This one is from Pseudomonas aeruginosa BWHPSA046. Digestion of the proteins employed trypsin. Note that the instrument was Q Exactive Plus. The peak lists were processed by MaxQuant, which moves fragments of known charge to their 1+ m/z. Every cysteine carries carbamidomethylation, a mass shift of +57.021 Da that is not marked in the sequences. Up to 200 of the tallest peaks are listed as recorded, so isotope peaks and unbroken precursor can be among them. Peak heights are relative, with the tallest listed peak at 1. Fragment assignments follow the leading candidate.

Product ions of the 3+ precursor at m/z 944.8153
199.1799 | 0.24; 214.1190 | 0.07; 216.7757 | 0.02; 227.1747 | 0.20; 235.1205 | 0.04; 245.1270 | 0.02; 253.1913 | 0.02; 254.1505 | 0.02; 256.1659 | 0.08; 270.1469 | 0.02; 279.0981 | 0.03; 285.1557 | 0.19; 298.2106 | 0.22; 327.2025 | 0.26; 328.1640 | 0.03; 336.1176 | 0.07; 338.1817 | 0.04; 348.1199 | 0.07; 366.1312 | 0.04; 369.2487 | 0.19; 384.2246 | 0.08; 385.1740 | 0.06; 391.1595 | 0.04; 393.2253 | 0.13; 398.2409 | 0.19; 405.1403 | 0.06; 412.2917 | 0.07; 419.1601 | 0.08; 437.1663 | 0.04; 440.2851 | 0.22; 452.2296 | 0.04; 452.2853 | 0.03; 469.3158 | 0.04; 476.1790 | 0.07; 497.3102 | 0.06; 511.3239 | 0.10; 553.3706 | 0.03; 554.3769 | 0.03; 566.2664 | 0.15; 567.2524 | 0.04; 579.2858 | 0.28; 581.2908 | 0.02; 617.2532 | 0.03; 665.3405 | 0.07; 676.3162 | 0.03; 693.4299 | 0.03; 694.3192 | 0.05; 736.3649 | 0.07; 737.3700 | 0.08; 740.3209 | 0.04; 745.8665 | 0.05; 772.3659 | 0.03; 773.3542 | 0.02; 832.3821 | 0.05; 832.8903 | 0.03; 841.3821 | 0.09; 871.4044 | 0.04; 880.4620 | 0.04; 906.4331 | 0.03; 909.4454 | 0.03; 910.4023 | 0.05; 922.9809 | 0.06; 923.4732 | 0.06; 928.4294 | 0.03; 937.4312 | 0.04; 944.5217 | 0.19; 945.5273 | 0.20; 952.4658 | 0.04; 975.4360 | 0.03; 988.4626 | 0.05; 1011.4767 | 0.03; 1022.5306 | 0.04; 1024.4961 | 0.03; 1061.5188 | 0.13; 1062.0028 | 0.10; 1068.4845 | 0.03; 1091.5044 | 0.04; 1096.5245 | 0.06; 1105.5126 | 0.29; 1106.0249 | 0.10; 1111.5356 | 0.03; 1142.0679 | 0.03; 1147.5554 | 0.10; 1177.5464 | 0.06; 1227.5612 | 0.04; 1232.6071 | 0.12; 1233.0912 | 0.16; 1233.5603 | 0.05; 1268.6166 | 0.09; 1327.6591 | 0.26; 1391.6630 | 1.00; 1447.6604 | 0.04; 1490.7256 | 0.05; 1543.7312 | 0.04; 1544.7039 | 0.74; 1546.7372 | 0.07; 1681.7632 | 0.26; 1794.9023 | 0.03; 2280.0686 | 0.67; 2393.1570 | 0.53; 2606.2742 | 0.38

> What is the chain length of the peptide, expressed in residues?
Residues: 28.

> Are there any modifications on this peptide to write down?
Yes (deamidation on N23).

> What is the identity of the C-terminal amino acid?
Arginine, symbol R.

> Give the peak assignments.
m/z 199.1799: a2
m/z 214.1190: internal-AAA
m/z 227.1747: b2
m/z 235.1205: internal-HP
m/z 256.1659: internal-IAA
m/z 298.2106: b3
m/z 327.2025: internal-IAAA
m/z 328.1640: internal-GAQA
m/z 369.2487: b4
m/z 384.2246: internal-AQAI
m/z 393.2253: y3
m/z 412.2917: a5
m/z 440.2851: b5
m/z 553.3706: b6
m/z 579.2858: y5
m/z 676.3162: y6-H2O
m/z 693.4299: b8-H2O
m/z 694.3192: y6
m/z 832.3821: y15-H2O 2+
m/z 832.8903: y15-H2O 2+ isotope
m/z 841.3821: y15 2+
m/z 910.4023: y8
m/z 988.4626: y18-H2O 2+
m/z 1024.4961: y19-NH3 2+
m/z 1061.5188: y20 2+
m/z 1096.5245: y21-NH3 2+
m/z 1227.5612: y11
m/z 1232.6071: y24 2+
m/z 1447.6604: y13
m/z 1544.7039: y14
m/z 1681.7632: y15
m/z 2280.0686: y22
m/z 2393.1570: y23
m/z 2606.2742: y26

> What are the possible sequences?
IIAAALASGAQAIHPGYGFLSEN[Deamidated]ADFAR
Estimated probability: 99%

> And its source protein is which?
Biotin carboxylase (F7R07_16550, A0A643I4R2), residues 72 to 99 (other genes whose proteins hold it: 5).

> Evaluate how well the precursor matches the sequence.
Theoretical m/z = 944.8154, thus error = -0.1 ppm.

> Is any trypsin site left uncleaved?
Count: 0.